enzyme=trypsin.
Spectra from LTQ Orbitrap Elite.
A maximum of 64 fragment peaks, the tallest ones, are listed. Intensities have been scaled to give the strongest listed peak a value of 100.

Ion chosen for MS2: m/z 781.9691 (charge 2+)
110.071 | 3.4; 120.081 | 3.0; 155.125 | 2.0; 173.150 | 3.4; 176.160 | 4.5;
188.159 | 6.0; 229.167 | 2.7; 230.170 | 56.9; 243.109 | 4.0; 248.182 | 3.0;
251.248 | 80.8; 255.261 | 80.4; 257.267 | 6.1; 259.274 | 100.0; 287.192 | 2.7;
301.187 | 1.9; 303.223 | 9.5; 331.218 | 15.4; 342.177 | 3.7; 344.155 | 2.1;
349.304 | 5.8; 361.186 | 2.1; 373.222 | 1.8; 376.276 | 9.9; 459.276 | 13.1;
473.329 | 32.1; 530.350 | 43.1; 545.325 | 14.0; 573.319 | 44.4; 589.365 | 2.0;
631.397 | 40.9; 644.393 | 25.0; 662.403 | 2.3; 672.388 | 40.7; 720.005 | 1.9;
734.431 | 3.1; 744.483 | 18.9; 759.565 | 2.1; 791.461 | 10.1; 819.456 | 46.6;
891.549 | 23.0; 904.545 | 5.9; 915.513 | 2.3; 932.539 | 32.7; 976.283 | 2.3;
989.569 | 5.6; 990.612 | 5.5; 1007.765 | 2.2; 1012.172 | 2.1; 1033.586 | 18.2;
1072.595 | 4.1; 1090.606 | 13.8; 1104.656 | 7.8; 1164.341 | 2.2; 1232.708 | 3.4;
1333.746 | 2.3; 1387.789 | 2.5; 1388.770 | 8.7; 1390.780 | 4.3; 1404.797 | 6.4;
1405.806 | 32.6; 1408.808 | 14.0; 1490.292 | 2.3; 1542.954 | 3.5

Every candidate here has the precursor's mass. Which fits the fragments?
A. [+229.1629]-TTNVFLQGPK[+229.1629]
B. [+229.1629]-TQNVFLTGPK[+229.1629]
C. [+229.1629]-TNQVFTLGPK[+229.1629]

Chosen: B ([+229.1629]-TQNVFLTGPK[+229.1629]). b and y ions matched to peaks: 7 for A, 16 for B and 13 for C.

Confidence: high, 99%
Labelled peaks: 120.081 Imm-F, 230.170 whole tag, 243.109 QN internal, 303.223 a1, 331.218 b1, 342.177 QNV internal, 361.186 NVF internal, 376.276 y1, 459.276 b2, 473.329 y2, 530.350 y3, 545.325 a3, 573.319 b3, 631.397 y4, 644.393 a4, 672.388 b4, 744.483 y5, 791.461 a5, 819.456 b5, 891.549 y6, 904.545 a6, 915.513 b6-NH3, 932.539 b6, 990.612 y7, 1033.586 b7, 1072.595 b8-H2O, 1090.606 b8, 1104.656 y8